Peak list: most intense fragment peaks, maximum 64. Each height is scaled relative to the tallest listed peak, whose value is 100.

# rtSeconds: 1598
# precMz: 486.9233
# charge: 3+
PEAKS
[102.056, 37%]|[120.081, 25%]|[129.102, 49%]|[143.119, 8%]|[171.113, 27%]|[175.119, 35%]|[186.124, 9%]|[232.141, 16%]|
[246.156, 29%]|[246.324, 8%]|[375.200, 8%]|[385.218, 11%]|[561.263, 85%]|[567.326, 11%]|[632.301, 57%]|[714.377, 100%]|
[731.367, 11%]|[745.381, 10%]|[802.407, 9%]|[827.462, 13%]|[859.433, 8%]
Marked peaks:
ion	m/z
y1	175.119
y2	246.156
y3	375.200
y5	561.263
y6	632.301
y7	745.381
b3	385.218
b6	714.377
b7	827.462
b5-18	567.326
E immonium	102.056
Candidates, best first: {"RVEVTEIAGEEAR": "99%"}
Modified residues: none | Chemical formula: C60H103N19O23 | Calculated mass: 1457.7474 Da | Mass error: +0.4 ppm | Share of listed intensity explained: 70% | Bonds covered: 7 of 12 | From protein: Methionine ABC transporter ATP-binding protein (metN, A0A4Y4B6M6) | Protein positions: 335-347 | Order not shown by the fragments: R1-E3, V4-E6, G9-E10

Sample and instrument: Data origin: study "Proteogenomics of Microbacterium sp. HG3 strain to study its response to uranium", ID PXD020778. The sample derives from Microbacterium sp. Recorded for this sample: strain: HG3. The proteins underwent trypsin digestion. Mass spectrometer: Q Exactive HF.